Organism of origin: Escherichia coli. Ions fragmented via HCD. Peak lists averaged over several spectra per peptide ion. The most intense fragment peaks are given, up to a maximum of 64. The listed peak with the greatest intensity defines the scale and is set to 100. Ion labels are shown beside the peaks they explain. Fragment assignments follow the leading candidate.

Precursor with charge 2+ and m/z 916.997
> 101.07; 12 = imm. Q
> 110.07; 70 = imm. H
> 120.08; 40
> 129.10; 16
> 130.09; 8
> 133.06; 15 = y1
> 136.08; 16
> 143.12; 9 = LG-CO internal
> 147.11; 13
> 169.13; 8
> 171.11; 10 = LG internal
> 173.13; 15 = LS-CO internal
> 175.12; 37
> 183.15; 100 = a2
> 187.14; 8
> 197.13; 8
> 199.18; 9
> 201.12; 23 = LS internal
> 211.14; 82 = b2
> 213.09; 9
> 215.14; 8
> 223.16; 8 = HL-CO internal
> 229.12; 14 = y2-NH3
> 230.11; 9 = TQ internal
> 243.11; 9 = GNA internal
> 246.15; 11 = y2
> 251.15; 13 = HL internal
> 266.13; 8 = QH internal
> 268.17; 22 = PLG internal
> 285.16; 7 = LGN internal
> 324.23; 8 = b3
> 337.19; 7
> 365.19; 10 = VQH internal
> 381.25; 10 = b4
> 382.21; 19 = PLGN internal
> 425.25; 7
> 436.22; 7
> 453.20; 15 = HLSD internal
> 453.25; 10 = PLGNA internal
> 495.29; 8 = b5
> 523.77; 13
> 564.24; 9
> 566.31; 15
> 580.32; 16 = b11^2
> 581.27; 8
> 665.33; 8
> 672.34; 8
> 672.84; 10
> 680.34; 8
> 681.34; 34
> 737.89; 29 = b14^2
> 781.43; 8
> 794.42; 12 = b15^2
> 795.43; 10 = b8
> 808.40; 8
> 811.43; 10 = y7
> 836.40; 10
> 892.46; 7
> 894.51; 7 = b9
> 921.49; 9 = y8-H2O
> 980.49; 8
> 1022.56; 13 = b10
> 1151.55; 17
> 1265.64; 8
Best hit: LPLGNATQVQHLSDLLN [very high]
Modified residues: none | Monoisotopic mass: 1831.9792 Da | Share of listed intensity explained: 62% | Cleavages seen: 11 of 16 | Source protein: D-3-phosphoglycerate dehydrogenase (serA, P0A9T0) | Residues: 186-202 | Order not fixed by the main ion series: L1-P2, A6-Q8, L12-D14